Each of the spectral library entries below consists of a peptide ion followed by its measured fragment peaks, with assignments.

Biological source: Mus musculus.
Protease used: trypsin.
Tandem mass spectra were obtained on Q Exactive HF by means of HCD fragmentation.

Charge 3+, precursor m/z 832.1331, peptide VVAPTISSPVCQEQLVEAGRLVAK
110.071,"8.8"
120.081,"10.9"
129.102,"27.0" = y1-H2O
130.086,"9.8" = y1-NH3
136.076,"15.6"
141.102,"7.1"
147.113,"20.2" = y1
169.097,"11.8"
169.134,"7.6"
171.113,"15.7"
171.149,"45.0" = a2
181.098,"20.1"
187.144,"10.8"
197.128,"6.2"
199.109,"28.8"
199.144,"71.0" = b2
201.124,"3.0" = y2-NH3
213.480,"5.6"
215.139,"3.2"
218.150,"11.5" = y2
226.118,"6.5"
244.129,"5.1"
252.134,"6.8" = internal APT-H2O
261.156,"9.7"
270.145,"12.8" = internal APT
270.181,"17.5" = b3
294.180,"13.8" = internal PTI-H2O
312.193,"8.8" = internal PTI
332.194,"6.6"
365.219,"3.1"
381.214,"2.7"
399.224,"8.5" = internal PTIS
468.246,"5.7"
638.878,"2.9"
639.131,"6.0"
639.378,"8.1"
643.425,"7.4" = y6
704.384,"10.6"
709.905,"5.2"
710.400,"13.4"
711.393,"2.9"
714.468,"12.2" = y7
742.414,"12.9"
742.740,"34.6"
765.394,"3.1"
766.417,"10.4"
772.417,"6.2" = y14²⁺
820.412,"7.2"
823.433,"21.3"
823.923,"14.4"
827.106,"2.9"
828.396,"3.2"
843.509,"23.3" = y8
851.841,"5.7"
861.963,"6.7" = y16-NH3²⁺
870.480,"49.8" = y16²⁺
870.981,"74.4" = y16²⁺ M+1
913.997,"30.6" = y17²⁺
914.496,"44.2" = y17²⁺ M+1
942.572,"17.9" = y9
948.501,"2.9" = y18-H2O²⁺
949.499,"6.8"
957.517,"55.6" = y18²⁺
958.013,"100.0" = y18²⁺ M+1
979.189,"5.5"
979.497,"5.2"
990.508,"2.9"
1002.497,"6.8"
1004.515,"6.9"
1012.871,"2.8"
1014.055,"22.1" = y19²⁺
1014.556,"43.4" = y19²⁺ M+1
1045.542,"6.1"
1055.655,"2.8" = y10
1056.628,"6.3"
1064.574,"15.0" = y20²⁺
1065.078,"33.9" = y20²⁺ M+1
1066.552,"7.3"
1069.588,"4.7"
1070.065,"6.6"
1070.551,"3.2"
1104.583,"7.4" = y21-NH3²⁺
1113.110,"21.3" = y21²⁺
1113.603,"56.2"
1115.083,"2.8"
1148.624,"7.9" = y22²⁺
1149.130,"21.5"
1183.713,"8.1" = y11
1218.591,"4.7"
1219.594,"6.1"
1312.761,"4.8" = y12
1313.736,"2.8"
1331.678,"4.8"
1332.684,"10.4"
1402.712,"5.2"
1403.711,"12.5"
1517.749,"6.3"
1518.749,"6.4"
1543.829,"5.7" = y14
1739.936,"5.8" = y16
Probability: 99%

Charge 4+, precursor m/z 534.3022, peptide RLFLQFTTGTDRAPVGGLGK
101.071,"21.1" = imm. Q
102.055,"10.9"
104.053,"4.8"
110.072,"18.4"
118.999,"13.9"
120.081,"73.7" = imm. F
129.067,"6.2"
129.102,"39.1" = y1-H2O
130.087,"29.2" = y1-NH3
136.076,"12.6"
143.118,"2.7"
147.113,"44.3" = y1
156.077,"2.8"
159.077,"2.7"
167.155,"47.4"
169.133,"4.2"
173.128,"4.7"
177.103,"7.1"
183.150,"7.8"
185.092,"5.8"
185.165,"15.4"
186.124,"7.2" = y2-H2O
187.108,"2.7" = y2-NH3
189.087,"4.8"
195.149,"47.2"
197.129,"5.3"
201.124,"7.0"
203.103,"4.9"
204.134,"19.1" = y2
213.160,"6.0"
213.581,"8.2"
215.139,"4.7"
217.082,"5.1"
221.127,"8.9"
223.144,"41.5"
249.124,"2.9"
258.145,"7.1"
276.155,"7.3"
317.219,"7.2" = y3
337.187,"30.2"
417.262,"24.4" = b3
431.263,"8.0" = y5
440.234,"3.0"
468.224,"13.6"
502.350,"8.1" = a4
503.290,"12.7"
521.811,"8.9"
526.288,"7.1"
526.776,"20.7"
530.349,"32.8" = b4
539.304,"2.7"
547.372,"12.3"
563.771,"6.2"
564.314,"24.2" = y12²⁺
567.300,"12.2"
572.282,"43.4"
577.329,"5.8"
586.333,"7.8"
602.356,"18.0"
606.331,"7.1" = y13-NH3²⁺
610.855,"2.7"
614.838,"37.6" = y13²⁺
616.848,"16.7"
620.376,"7.5"
620.810,"5.8"
625.320,"7.7"
630.408,"6.2" = a5
636.857,"23.8"
647.350,"6.2"
647.852,"7.0"
656.357,"9.5" = y14-H2O²⁺
658.406,"43.6" = b5
665.362,"26.3" = y14²⁺
670.375,"6.9"
673.001,"7.5"
673.335,"11.8"
675.344,"2.7"
681.338,"21.6"
693.398,"10.6"
693.891,"2.7"
697.372,"2.9"
714.911,"7.2"
715.401,"5.3"
730.391,"5.8"
733.392,"25.7"
738.894,"19.8" = y15²⁺
745.389,"4.7"
768.370,"5.0"
777.477,"7.5" = a6
785.408,"5.4"
788.441,"5.2" = b6-NH3
794.424,"14.5" = b14-NH3²⁺
805.472,"8.3" = b6
830.413,"4.9"
847.435,"100.0"
858.399,"20.5"
859.431,"4.8"
923.469,"2.7"
955.497,"2.6"
972.523,"42.0"
Probability: 99%

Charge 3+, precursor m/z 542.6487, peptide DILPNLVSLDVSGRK
110.072,"2.4"
118.999,"2.1"
120.081,"12.0"
126.001,"4.8"
129.102,"13.1" = y1-H2O
130.086,"9.2" = y1-NH3
136.076,"7.6"
141.102,"4.6"
147.113,"25.8" = y1
156.102,"4.3"
158.027,"11.7"
159.077,"14.7"
183.113,"4.4"
183.150,"5.6"
184.108,"1.9"
185.165,"4.9"
187.072,"12.6"
197.074,"2.2"
200.139,"5.5"
201.123,"100.0" = a2
211.144,"4.1"
212.103,"36.0"
213.159,"2.1"
228.134,"2.6"
229.118,"50.7" = b2
246.123,"2.2"
257.096,"99.2"
257.121,"4.1"
260.197,"13.6"
285.090,"49.7"
297.190,"1.9"
301.941,"2.4"
302.097,"8.2"
325.187,"35.1" = internal LPN
327.203,"4.4" = internal NLV
339.204,"4.7"
342.204,"6.3" = b3
347.229,"4.6"
354.113,"1.9"
357.215,"2.3"
360.237,"2.1" = y3
361.244,"13.6"
371.140,"7.3"
379.235,"2.6"
392.272,"6.1"
396.260,"3.8"
399.134,"60.0"
414.272,"2.4"
418.240,"2.0"
424.258,"8.6" = internal PNLV
425.149,"3.9"
428.914,"13.2" = y12³⁺
431.246,"2.0" = y8²⁺
432.282,"22.3"
438.271,"2.1" = internal ILPN
442.181,"2.2"
447.269,"9.7" = y4
453.143,"3.8"
460.312,"4.1"
470.171,"25.4"
471.313,"5.9"
496.186,"10.0"
504.764,"12.8"
513.276,"11.7"
513.771,"9.7"
523.324,"2.2"
524.184,"10.0"
525.773,"2.2"
534.293,"6.4"
534.774,"26.4"
537.333,"2.5"
545.367,"33.3"
546.337,"9.3" = y5
573.397,"5.9"
594.341,"8.5" = y11²⁺
616.404,"58.2"
634.353,"2.4" = y12-NH3²⁺
637.265,"1.9"
642.868,"43.6" = y12²⁺
654.297,"4.2"
661.363,"13.8" = y6
687.441,"46.0"
699.409,"16.2" = y13²⁺
733.379,"4.4"
739.400,"1.9"
774.451,"8.8" = y7
775.444,"3.9"
783.535,"17.4"
784.447,"19.5"
801.485,"50.6"
811.415,"5.1"
812.443,"7.0"
832.444,"2.2"
861.479,"46.8" = y8
883.531,"2.2"
898.563,"7.3"
900.547,"5.0"
960.551,"27.0" = y9
1073.636,"10.1" = y10
1187.670,"6.4" = y11
Probability: 99%

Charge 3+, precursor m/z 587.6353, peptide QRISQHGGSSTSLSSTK
110.072,"100.0" = imm. H
119.998,"3.4"
129.102,"22.4" = y1-H2O
130.086,"13.2" = y1-NH3
133.411,"3.7"
140.974,"3.4"
147.113,"23.5" = y1
214.820,"18.2"
248.160,"17.8" = y2
335.191,"5.7" = y3
353.197,"21.4" = y7-H2O²⁺
361.707,"45.1"
366.699,"4.7" = b6-H2O²⁺
367.192,"4.9" = b6-NH3²⁺
375.703,"43.8" = b6²⁺
395.705,"8.6" = b7-NH3²⁺
404.216,"35.6" = b7²⁺
422.223,"6.9" = y4
426.188,"4.3"
432.725,"19.7" = b8²⁺
476.241,"7.4" = b9²⁺
501.751,"5.0"
519.760,"5.5" = b10²⁺
552.763,"4.1"
559.342,"44.3"
561.279,"7.3" = b11-H2O²⁺
565.769,"3.9" = y12-H2O²⁺
570.285,"6.0" = b11²⁺
574.782,"13.9" = y12²⁺
575.628,"14.1"
578.298,"6.4"
578.802,"15.9"
581.630,"33.6" = precursor-H2O³⁺
581.962,"48.0" = precursor-NH3³⁺
595.784,"8.5"
596.293,"7.2"
604.790,"23.6" = b12-H2O²⁺
613.344,"76.9" = b5
613.798,"21.5" = b12²⁺
614.336,"18.3"
622.339,"8.0" = y6
661.338,"8.6" = b13-H2O²⁺
661.848,"11.7"
670.341,"8.3" = b13²⁺
704.854,"8.2" = b14-H2O²⁺
705.355,"18.3"
713.854,"9.2" = b14²⁺
723.386,"7.1" = y7
739.373,"6.8"
750.405,"7.0" = b6
805.657,"4.6"
810.422,"8.4" = y8
897.449,"7.6" = y9
954.471,"25.4" = y10
1011.493,"71.0" = y11
Probability: 98%